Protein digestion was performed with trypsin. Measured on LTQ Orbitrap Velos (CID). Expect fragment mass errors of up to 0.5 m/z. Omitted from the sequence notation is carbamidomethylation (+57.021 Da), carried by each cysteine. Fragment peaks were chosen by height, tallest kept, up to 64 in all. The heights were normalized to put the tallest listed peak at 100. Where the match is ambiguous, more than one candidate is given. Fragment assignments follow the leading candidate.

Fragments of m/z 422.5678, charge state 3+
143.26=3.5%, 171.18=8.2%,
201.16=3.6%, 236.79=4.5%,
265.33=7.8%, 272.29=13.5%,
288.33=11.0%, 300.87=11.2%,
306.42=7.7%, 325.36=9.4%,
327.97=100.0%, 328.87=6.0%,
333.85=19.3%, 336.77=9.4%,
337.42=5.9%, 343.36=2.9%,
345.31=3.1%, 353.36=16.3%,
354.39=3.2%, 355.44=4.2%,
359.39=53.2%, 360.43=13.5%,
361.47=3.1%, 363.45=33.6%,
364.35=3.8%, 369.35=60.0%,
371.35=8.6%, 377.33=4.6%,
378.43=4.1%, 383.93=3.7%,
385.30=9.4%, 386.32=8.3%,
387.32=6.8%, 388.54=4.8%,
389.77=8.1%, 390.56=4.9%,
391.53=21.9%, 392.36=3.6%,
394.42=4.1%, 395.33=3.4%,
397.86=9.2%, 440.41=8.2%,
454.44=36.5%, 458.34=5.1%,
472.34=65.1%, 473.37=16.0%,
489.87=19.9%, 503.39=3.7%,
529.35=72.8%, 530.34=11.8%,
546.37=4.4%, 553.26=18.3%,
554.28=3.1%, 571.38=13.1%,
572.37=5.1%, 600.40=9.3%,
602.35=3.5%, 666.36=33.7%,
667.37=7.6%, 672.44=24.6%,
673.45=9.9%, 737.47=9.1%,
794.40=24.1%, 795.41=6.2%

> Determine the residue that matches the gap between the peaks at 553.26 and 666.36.
Measured gap 113.10 versus residue mass 113.08: a match to leucine or isoleucine (L/I).

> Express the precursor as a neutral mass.
It comes to 1264.682 Da, via (m/z − 1.00728) × 3.

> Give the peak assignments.
288.33 (y2), 359.39 (y3), 472.34 (y4), 236.79 (y4(2+)), 529.35 (y5), 600.40 (y6), 300.87 (y6(2+)), 458.34 (y9(2+)), 553.26 (b5), 666.36 (b6), 333.85 (b6(2+)), 737.47 (b7), 369.35 (b7(2+)), 794.40 (b8), 397.86 (b8(2+)), 454.44 (b9(2+)), 489.87 (b10(2+)), 546.37 (b11(2+)), 360.43 (y3+i), 473.37 (y4+i), 530.34 (y5+i), 554.28 (b5+i), 667.37 (b6+i), 795.41 (b8+i)

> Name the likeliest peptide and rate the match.
HNVSDLAGIALR
Match probability: 0.99

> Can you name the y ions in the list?
y2, y3, y4, y5, y6 and y9.

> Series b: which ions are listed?
b5, b6, b7, b8, b9, b10 and b11.